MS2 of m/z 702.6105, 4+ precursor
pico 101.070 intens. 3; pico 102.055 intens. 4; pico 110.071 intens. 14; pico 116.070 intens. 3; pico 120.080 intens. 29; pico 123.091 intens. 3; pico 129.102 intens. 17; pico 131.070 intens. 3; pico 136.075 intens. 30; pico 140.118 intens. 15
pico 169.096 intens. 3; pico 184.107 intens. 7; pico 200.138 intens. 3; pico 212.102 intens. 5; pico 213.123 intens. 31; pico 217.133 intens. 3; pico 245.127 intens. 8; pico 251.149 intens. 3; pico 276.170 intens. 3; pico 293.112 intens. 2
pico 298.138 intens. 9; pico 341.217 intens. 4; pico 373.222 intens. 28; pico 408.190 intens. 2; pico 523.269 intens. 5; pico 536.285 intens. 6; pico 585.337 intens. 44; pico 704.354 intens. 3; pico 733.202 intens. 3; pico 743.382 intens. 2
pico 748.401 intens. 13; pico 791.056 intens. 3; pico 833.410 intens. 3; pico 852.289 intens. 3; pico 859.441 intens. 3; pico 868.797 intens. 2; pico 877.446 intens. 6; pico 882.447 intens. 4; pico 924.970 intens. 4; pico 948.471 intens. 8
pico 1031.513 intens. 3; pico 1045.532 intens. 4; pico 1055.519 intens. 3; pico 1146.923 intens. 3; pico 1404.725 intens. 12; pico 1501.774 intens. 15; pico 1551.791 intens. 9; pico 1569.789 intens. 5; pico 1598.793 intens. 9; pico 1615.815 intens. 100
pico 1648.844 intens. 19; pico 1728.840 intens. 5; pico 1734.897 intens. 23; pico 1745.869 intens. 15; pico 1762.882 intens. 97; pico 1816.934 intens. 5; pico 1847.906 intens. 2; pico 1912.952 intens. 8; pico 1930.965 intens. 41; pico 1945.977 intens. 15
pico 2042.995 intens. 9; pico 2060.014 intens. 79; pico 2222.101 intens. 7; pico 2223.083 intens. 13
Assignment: NPPYDKGAFRIEINFPAEYPFKPP (90%)
Molecular formula: C135H191N31O35
Matched intensity: 79%
Bonds covered: 11 of 23
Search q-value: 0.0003
Protein: Ubiquitin-conjugating enzyme E2 L3 (UBE2L3, Q3MHP1)
Peak assignments:
116.070 y1+
213.123 y2+
341.217 y3+
585.337 y5+
748.401 y6+
877.446 y7+
948.471 y8+
1045.532 y9+
523.269 y9++
212.102 b2+
1501.774 b13+
1615.815 b14+
1762.882 b15+
1930.965 b17+
2060.014 b18+
2223.083 b19+
1598.793 b14-NH3+
1745.869 b15-NH3+
1912.952 b17-H2O+
2042.995 b18-NH3+
184.107 a2+
1734.897 a15+
169.096 int. PA
217.133 int. FP-CO
245.127 int. FP
276.170 int. FK
293.112 int. EY
298.138 int. PAE
373.222 int. PFK
408.190 int. YPF
536.285 int. YPFK
102.055 imm E
120.080 imm F
136.075 imm Y

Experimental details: The biological source of the sample is Bos taurus. No digest: the peptides were measured without adding a protease.